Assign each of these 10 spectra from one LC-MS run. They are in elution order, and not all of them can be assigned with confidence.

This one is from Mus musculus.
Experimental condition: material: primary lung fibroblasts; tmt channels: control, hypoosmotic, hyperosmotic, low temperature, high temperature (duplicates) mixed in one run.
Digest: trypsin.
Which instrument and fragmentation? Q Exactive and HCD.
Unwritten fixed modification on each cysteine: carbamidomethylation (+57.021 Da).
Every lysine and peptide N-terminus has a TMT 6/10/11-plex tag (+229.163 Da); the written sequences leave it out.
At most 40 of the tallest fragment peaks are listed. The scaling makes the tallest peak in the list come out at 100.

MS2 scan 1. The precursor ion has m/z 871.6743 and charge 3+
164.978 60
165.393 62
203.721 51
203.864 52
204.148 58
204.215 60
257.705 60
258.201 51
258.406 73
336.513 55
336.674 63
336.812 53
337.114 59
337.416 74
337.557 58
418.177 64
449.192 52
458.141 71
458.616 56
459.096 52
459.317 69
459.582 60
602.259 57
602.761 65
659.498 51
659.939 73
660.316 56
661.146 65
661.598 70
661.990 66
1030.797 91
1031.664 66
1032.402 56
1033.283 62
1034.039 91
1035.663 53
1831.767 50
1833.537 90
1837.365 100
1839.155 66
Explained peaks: 449.192 is y3, 418.177 is y6^2, 602.259 is y10^2, 602.761 is y10^2 isotope
Matches:
1. GDACDSDDDNDGVPDDRDNCR at M+1 (60%)

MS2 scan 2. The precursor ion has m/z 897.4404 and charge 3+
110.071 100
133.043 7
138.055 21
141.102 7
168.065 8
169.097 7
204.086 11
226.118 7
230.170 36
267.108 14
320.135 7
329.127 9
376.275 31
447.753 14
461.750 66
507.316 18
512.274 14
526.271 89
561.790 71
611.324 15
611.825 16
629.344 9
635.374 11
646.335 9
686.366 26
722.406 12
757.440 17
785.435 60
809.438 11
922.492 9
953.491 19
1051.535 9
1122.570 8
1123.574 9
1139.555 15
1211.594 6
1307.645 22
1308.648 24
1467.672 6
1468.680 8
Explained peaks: 376.275 is y1, 507.316 is y2, 635.374 is y3, 722.406 is y4, 809.438 is y5, 953.491 is y7, 1139.555 is y9, 1307.645 is y11, 1467.672 is y12, 629.344 is b4, 686.366 is b5, 785.435 is b6, 922.492 is b7, 461.750 is b7^2, 1051.535 is b8, 526.271 is b8^2, 1122.570 is b9, 561.790 is b9^2, 611.324 is b10^2, 757.440 is a6, 141.102 is PA-CO internal, 169.097 is PA internal, 226.118 is PAG internal, 267.108 is HE internal, 329.127 is CPA internal, 110.071 is H immonium, 133.043 is C(cam) immonium, 230.170 is tag ion, 611.825 is b10^2 isotope, 1123.574 is b9 isotope, 1308.648 is y11 isotope, 1468.680 is y12 isotope
Matches:
1. VNGEGVHEAVCPAGEGSSSQMK at M+2 (99%)
Cleavages seen: 15 of 21

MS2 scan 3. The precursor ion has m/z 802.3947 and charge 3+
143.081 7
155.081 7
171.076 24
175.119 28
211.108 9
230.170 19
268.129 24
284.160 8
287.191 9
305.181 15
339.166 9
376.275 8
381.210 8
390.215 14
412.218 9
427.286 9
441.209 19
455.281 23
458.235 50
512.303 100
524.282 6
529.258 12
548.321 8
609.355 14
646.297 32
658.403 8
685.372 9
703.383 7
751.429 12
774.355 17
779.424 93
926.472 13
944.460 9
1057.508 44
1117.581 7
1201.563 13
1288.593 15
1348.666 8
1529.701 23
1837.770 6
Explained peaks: 175.119 is y1, 458.235 is y4, 646.297 is y6, 774.355 is y7, 944.460 is y9, 1057.508 is y10, 529.258 is y10^2, 1201.563 is y12, 1288.593 is y13, 1529.701 is y16, 287.191 is b1, 455.281 is b3, 512.303 is b4, 609.355 is b5, 779.424 is b7, 1117.581 is b11, 1348.666 is b14, 441.209 is y4-NH3, 427.286 is a3, 751.429 is a7, 143.081 is P(ox)G-CO internal, 155.081 is GP internal, 171.076 is P(ox)G internal, 211.108 is PP(ox) internal, 268.129 is GPP(ox) internal, 284.160 is P(ox)GL internal, 339.166 is AGPP(ox) internal, 412.218 is P(ox)GLQ internal, 230.170 is tag ion
Matches:
1. GPAGPP(ox)GPP(ox)GASGSP(ox)GLQGMPGER (70%)

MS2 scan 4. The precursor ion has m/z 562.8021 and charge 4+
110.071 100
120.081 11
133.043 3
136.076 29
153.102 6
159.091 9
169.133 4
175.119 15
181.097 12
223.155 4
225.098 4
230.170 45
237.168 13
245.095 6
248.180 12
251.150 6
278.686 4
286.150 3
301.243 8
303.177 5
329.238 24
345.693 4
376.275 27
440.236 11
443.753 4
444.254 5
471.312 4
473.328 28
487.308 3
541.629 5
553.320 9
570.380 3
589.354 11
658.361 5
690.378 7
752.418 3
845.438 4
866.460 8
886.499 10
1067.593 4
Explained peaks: 175.119 is y1, 303.177 is y2, 440.236 is y3, 553.320 is y4, 690.378 is y5, 345.693 is y5^2, 886.499 is y7, 443.753 is y7^2, 329.238 is b1, 589.354 is b3, 752.418 is b4, 866.460 is b5, 286.150 is y2-NH3, 301.243 is a1, 223.155 is IH-CO internal, 245.095 is PM(ox) internal, 251.150 is IH internal, 110.071 is H immonium, 136.076 is Y immonium, 230.170 is tag ion, 444.254 is y7^2 isotope
Matches:
1. VPYYNIHPM(ox)PVHLHQR at M+2 (90%)
2. VPYYNIHP(ox)MPVHLHQR at M+2 (10%)
The fragments leave the site open.
Cleavages seen: 10 of 15

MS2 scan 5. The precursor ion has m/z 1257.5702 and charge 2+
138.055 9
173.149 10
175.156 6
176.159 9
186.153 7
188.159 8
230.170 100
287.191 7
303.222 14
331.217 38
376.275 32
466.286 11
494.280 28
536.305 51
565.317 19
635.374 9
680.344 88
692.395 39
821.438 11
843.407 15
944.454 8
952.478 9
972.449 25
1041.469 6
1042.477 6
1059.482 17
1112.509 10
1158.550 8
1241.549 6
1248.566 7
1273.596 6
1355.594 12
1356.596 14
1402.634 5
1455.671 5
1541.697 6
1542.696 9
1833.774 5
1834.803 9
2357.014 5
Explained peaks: 376.275 is y1, 536.305 is y2, 635.374 is y3, 692.395 is y4, 821.438 is y5, 952.478 is y6, 1112.509 is y7, 1241.549 is y8, 1355.594 is y9, 1541.697 is y11, 331.217 is b1, 494.280 is b2, 565.317 is b3, 680.344 is b4, 843.407 is b5, 972.449 is b6, 1059.482 is b7, 1158.550 is b8, 1041.469 is b7-H2O, 303.222 is a1, 466.286 is a2, 944.454 is a6, 1248.566 is precursor-NH3^2, 230.170 is tag ion, 1042.477 is b7-H2O isotope, 1356.596 is y9 isotope, 1542.696 is y11 isotope
Matches:
1. TYADYESVNECMEGVCK at M+1 (65%)
2. TYADYESVN(deam)ECMEGVCK (25%)
Either deamidation, or the instrument picked a heavier isotope.

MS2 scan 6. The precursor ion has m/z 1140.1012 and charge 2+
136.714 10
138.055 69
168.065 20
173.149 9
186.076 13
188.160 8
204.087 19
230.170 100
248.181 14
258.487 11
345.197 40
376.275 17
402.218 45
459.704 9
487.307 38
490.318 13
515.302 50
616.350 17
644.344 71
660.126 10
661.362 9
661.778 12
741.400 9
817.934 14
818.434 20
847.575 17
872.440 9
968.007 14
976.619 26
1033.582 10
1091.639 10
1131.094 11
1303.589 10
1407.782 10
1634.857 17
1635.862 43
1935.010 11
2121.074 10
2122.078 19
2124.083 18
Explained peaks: 376.275 is y1, 490.318 is y2, 847.575 is y3, 976.619 is y4, 1091.639 is y5, 1634.857 is y9, 817.934 is y9^2, 345.197 is b1, 402.218 is b2, 515.302 is b3, 644.344 is b4, 741.400 is b5, 872.440 is b6, 487.307 is a3, 616.350 is a4, 1131.094 is precursor-NH3^2, 230.170 is tag ion, 818.434 is y9^2 isotope, 1635.862 is y9 isotope
Matches:
1. DGIEPMWEDEKNK at M+1 (99%)
Cleavages seen: 11 of 12

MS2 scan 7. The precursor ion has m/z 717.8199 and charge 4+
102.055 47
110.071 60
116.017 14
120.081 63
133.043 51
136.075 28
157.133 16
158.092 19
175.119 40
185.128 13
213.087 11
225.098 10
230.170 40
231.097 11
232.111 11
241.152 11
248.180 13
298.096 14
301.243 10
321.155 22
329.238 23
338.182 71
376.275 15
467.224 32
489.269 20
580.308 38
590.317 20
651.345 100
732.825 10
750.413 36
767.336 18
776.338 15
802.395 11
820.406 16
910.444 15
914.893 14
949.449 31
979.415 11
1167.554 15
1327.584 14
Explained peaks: 175.119 is y1, 338.182 is y2, 467.224 is y3, 580.308 is y4, 651.345 is y5, 750.413 is y6, 910.444 is y7, 329.238 is b1, 489.269 is b2, 590.317 is b3, 820.406 is b5, 949.449 is b6, 1167.554 is b8, 1327.584 is b9, 732.825 is b10^2, 776.338 is b11^2, 914.893 is b13^2, 979.415 is b14^2, 158.092 is y1-NH3, 321.155 is y2-NH3, 802.395 is b5-H2O, 767.336 is b11-H2O^2, 301.243 is a1, 157.133 is AL-CO internal, 185.128 is AL internal, 213.087 is TE-H2O internal, 225.098 is HS internal, 231.097 is TE internal, 298.096 is CH internal, 102.055 is E immonium, 110.071 is H immonium, 120.081 is F immonium, 133.043 is C(cam) immonium, 136.075 is Y immonium, 230.170 is tag ion
Matches:
1. VCTETEFACHSYNECVALEYR at M+1 (99%)
Cleavages seen: 17 of 20

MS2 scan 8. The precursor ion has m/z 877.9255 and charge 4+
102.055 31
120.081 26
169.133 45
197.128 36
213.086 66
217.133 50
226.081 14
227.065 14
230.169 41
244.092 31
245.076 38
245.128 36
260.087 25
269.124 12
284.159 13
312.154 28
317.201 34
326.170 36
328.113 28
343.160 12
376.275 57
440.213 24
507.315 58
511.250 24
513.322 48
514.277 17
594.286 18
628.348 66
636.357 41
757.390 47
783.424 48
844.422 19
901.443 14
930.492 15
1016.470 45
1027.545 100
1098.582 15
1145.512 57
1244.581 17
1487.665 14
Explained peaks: 376.275 is y1, 507.315 is y2, 636.357 is y3, 783.424 is y4, 930.492 is y5, 1027.545 is y6, 514.277 is y6^2, 1098.582 is y7, 317.201 is b1, 513.322 is b3, 628.348 is b4, 757.390 is b5, 844.422 is b6, 901.443 is b7, 1016.470 is b8, 1145.512 is b9, 1244.581 is b10, 1487.665 is b12, 169.133 is PV-CO internal, 197.128 is PV internal, 213.086 is DP internal, 217.133 is PF-CO internal, 227.065 is DE-H2O internal, 244.092 is QD internal, 245.076 is DE internal, 245.128 is PF internal, 260.087 is SGD internal, 312.154 is PVD internal, 326.170 is PVE internal, 328.113 is DPD internal, 343.160 is VQD internal, 440.213 is VQDP internal, 511.250 is PVENA internal, 102.055 is E immonium, 120.081 is F immonium, 230.169 is tag ion
Matches:
1. SPVDESGDEVQDPDVPVENATAPFFEMK at M+1 (85%)
2. SPVDESGDEVQDPDVPVEN(deam)ATAPFFEMK (10%)
Either deamidation, or the instrument picked a heavier isotope.
Cleavages seen: 17 of 27

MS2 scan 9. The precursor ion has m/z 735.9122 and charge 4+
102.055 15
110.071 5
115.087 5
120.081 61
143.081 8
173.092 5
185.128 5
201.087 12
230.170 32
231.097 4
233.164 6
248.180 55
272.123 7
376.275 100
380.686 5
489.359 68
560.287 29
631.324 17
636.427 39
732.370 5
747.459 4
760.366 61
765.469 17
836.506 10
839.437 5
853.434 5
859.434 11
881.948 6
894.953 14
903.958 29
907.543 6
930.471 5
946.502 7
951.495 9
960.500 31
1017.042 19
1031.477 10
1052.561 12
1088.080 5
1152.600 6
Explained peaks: 376.275 is y1, 489.359 is y2, 636.427 is y3, 765.469 is y4, 836.506 is y5, 907.543 is y6, 747.459 is y4-H2O, 115.087 is AA-CO internal, 143.081 is AA internal, 173.092 is AE-CO internal, 185.128 is LA internal, 201.087 is AE internal, 272.123 is VGD internal, 102.055 is E immonium, 120.081 is F immonium, 230.170 is tag ion
Matches:
1. SKDAEVGDGTTSVTLLAAEFLK at M+1 (90%)
Cleavages seen: 6 of 21

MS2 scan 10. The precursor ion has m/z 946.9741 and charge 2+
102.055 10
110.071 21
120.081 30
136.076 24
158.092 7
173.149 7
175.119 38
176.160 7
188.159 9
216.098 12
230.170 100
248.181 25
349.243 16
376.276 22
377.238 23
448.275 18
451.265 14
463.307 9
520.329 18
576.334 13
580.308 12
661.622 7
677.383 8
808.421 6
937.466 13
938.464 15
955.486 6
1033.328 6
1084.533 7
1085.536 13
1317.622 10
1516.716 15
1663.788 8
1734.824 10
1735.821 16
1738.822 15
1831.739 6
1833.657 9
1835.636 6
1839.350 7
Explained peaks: 175.119 is y1, 451.265 is y3, 580.308 is y4, 955.486 is y7, 377.238 is b1, 448.275 is b2, 576.334 is b3, 677.383 is b4, 808.421 is b5, 937.466 is b6, 1084.533 is b7, 158.092 is y1-NH3, 938.464 is y7-NH3, 349.243 is a1, 102.055 is E immonium, 120.081 is F immonium, 136.076 is Y immonium, 230.170 is tag ion, 1085.536 is b7 isotope
Matches:
1. FAQTMEFVEEYLR at M+1 (99%)
Cleavages seen: 10 of 12